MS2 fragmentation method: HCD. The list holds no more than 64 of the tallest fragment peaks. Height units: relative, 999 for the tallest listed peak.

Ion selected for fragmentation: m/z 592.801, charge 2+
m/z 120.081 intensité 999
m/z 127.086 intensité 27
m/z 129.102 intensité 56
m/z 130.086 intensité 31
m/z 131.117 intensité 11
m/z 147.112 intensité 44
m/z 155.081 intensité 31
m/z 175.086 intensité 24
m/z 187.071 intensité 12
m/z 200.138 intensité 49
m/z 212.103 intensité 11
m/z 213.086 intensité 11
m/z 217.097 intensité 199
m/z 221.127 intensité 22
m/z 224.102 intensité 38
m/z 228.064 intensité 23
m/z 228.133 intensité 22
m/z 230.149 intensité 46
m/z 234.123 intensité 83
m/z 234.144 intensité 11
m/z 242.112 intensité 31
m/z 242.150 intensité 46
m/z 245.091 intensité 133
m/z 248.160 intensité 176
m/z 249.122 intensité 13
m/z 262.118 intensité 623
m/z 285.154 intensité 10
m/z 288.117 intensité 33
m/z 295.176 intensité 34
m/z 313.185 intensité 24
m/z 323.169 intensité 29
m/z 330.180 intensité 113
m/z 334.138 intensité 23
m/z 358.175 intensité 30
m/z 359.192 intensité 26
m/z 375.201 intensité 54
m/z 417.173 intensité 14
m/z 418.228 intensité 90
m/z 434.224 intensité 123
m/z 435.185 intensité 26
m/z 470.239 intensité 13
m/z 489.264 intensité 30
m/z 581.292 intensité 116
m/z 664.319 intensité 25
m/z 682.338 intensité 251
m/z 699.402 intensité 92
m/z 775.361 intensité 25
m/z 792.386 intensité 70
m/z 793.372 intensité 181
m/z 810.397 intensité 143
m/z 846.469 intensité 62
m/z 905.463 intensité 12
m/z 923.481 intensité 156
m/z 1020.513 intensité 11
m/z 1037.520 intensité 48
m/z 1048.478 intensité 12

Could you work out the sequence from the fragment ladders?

The uncharged mass of the precursor at m/z 592.801 (2+) is 1183.587 Da.

y series, read from the C-terminus, starting from water plus a proton (19.018):
y1 147.112: +128.094 = K
y2 248.160: +101.048 = T
y(n) 434.224: +186.064 = a gap, perhaps W, or A + D, or E + G
y(n) 581.292: +147.068 = F
y(n) 682.338: +101.046 = T
y(n) 810.397: +128.059 = Q
y(n) 923.481: +113.084 = L/I
y(n) 1037.520: +114.039 = N
Delta (MH+ - last y): 147.07 = F

b ladder, read from the N-terminal end, beginning with a proton (1.007):
b2 262.118: +261.111 = a gap, perhaps F + N
b3 375.201: +113.083 = L/I

Reading, N- to C-terminus: FNLQTF[gap 186.064]TK (unresolved stretches are given as masses). I and L are not distinguished.

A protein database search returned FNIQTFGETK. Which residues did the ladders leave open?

The gap of 186.064 is GE, calculated 186.064.
The peptide's calculated mass is 1183.587 Da.

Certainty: near certain
Identified fragments: 120.081 -> immonium F | 129.102 -> y1-H2O | 130.086 -> y1-NH3 | 147.112 -> y1 | 187.071 -> int(GE) | 200.138 -> int(NI-CO) | 221.127 -> int(TF-CO) | 228.133 -> int(NI) | 230.149 -> y2-H2O | 234.123 -> a2 | 242.150 -> int(IQ) | 245.091 -> b2-NH3 | 248.160 -> y2 | 249.122 -> int(TF) | 262.118 -> b2 | 288.117 -> int(GET) | 334.138 -> int(FGE) | 358.175 -> b3-NH3 | 359.192 -> y3-H2O | 375.201 -> b3 | 434.224 -> y4 | 435.185 -> int(TFGE) | 581.292 -> y5 | 682.338 -> y6 | 792.386 -> y7-H2O | 793.372 -> y7-NH3 | 810.397 -> y7 | 905.463 -> y8-H2O | 923.481 -> y8 | 1037.520 -> y9